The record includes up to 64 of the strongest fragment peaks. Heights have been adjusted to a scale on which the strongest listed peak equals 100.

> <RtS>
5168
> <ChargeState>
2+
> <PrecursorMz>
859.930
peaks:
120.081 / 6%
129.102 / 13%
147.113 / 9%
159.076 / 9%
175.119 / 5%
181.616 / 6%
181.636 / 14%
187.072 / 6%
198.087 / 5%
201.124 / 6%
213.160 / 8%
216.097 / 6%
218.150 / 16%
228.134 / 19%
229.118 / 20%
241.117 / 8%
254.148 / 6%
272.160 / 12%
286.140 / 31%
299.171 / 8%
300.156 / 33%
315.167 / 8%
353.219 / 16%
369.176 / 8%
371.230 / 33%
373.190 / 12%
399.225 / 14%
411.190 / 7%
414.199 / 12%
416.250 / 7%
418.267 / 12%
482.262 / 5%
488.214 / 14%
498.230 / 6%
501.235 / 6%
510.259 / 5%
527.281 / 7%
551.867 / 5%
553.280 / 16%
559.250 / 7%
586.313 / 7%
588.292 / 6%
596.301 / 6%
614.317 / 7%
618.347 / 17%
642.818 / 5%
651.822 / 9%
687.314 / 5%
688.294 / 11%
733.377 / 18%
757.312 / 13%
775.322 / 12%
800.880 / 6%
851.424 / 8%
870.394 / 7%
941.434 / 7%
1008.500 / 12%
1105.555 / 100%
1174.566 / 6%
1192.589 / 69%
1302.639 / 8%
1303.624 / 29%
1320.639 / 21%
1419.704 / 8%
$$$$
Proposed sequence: LN(deam)AVQSPFQDAESIAK
P(correct): 95%
Chemical formula: C75H119N19O27
Bond coverage: 11 of 15
Neutral mass: 1717.845 Da
Interpreted peaks:
1105.555: y10
1192.589: y11
371.230: a4
300.156: b3
286.140: internal N(deam)AV
1303.624: y12-NH3
1320.639: y12
229.118: b2
228.134: internal VQ
733.377: y7
618.347: y6
553.280: y10²⁺
218.150: y2
399.225: b4
488.214: internal PFQD
129.102: y1-H2O
1008.500: y9
418.267: y4
373.190: internal PFQ
272.160: a3
414.199: internal N(deam)AVQ
688.294: internal PFQDAE
651.822: y12-H2O²⁺
159.076: internal N(deam)A-CO
147.113: y1
315.167: internal VQS
1419.704: y13
299.171: internal AVQ
1302.639: y12-H2O
851.424: prec-NH3²⁺
559.250: internal PFQDA
614.317: b6
527.281: b5
187.072: internal N(deam)A
201.124: a2
1174.566: y11-H2O
596.301: b6-H2O
216.097: internal QS
120.081: immonium F
510.259: b5-NH3
198.087: internal QS-H2O

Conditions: The sample was taken from Arabidopsis thaliana. Sample conditions: genotype: DCS3 overexpression (HA tag); treatment: immunoprecipitation bait DCS3 (HA tag). Digest: trypsin. MS instrument: Orbitrap Fusion | fragmentation: HCD.